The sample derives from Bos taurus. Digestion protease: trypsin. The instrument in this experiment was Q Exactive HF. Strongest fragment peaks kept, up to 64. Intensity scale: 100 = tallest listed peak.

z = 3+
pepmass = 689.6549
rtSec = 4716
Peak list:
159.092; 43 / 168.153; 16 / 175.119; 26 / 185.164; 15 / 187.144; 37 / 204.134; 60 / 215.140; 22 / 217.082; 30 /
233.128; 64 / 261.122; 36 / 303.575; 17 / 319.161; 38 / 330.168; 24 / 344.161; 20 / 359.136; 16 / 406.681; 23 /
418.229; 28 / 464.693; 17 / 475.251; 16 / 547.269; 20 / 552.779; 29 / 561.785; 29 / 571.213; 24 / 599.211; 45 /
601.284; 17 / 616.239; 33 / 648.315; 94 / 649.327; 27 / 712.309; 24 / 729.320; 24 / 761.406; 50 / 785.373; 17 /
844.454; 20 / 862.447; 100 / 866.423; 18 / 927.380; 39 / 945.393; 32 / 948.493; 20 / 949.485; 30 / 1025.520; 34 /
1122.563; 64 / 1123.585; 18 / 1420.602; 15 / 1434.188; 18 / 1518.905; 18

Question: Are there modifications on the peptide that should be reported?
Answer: No.

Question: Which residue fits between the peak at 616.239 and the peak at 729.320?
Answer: The residue mass of leucine or isoleucine (L/I) is 113.084, which matches the gap of 113.081.

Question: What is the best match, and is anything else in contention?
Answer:
* QEDGWLTDPYTLTEVDGK: confident

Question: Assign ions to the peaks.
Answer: 159.092 imm. W, 187.144 LT-CO internal, 204.134 y2, 215.140 LT internal, 217.082 TD internal, 233.128 PY-CO internal, 261.122 PY internal, 319.161 y3, 330.168 LTD internal, 359.136 DGW internal, 418.229 y4, 475.251 PYTL internal, 547.269 y5, 552.779 y10-H2O 2+, 561.785 y10 2+, 599.211 b5-NH3, 616.239 b5, 648.315 y6, 729.320 b6, 761.406 y7, 844.454 y8-H2O, 862.447 y8, 927.380 b8-H2O, 945.393 b8, 1025.520 y9, 1122.563 y10